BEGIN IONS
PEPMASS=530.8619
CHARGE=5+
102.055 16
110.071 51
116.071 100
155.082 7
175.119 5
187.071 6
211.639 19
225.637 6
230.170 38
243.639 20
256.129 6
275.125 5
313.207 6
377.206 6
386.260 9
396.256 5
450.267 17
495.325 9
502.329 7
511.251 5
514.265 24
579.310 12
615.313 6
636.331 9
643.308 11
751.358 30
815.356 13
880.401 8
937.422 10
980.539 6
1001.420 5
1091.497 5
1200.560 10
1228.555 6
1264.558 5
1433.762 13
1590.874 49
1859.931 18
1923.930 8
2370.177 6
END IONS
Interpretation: [+229.1629]-M[+15.9949]HEGDEGPGHHHK[+229.1629]PGLGEGTP
Estimated probability: 90%
Modified residues: a TMT 6/10/11-plex tag on the N-terminus, oxidation on M1 and a TMT 6/10/11-plex tag on K13
Calculated monoisotopic mass: 2649.2760 Da
Mass error: -1.1 ppm
Cleavages seen: 7 of 20
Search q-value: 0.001
From protein: Protein S100-A9 (S100A9, P06702)
Taxon: Homo sapiens
Assigned peaks: 102.06 E immonium, 110.07 H immonium, 116.07 y1+, 230.17 tag ion, 256.13 y3-H2O+, 377.21 b1+, 450.27 b2-CH4SO+, 511.25 internal PGLGEG, 514.27 b2+, 579.31 b3-CH4SO+, 615.31 a3+, 636.33 b4-CH4SO+, 643.31 b3+, 751.36 b5-CH4SO+, 815.36 b5+, 880.40 b6-CH4SO+, 937.42 b7-CH4SO+, 1001.42 b7+, 1091.50 b9-CH4SO+, 1228.56 b10-CH4SO+, 1859.93 b13-CH4SO+, 1923.93 b13+, 2370.18 b19-CH4SO+

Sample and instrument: The sample under study is from Homo sapiens. Sample details: material: esophageal biopsy; multiplexed: Barrett's esophagus, paired adjacent normal and non-Barrett's control biopsies. The proteins had been digested by trypsin. The mass spectrometer used for acquisition was Q Exactive HF-X. Peaks come from MaxQuant's processed lists, in which most multiply charged fragments are given as 1+.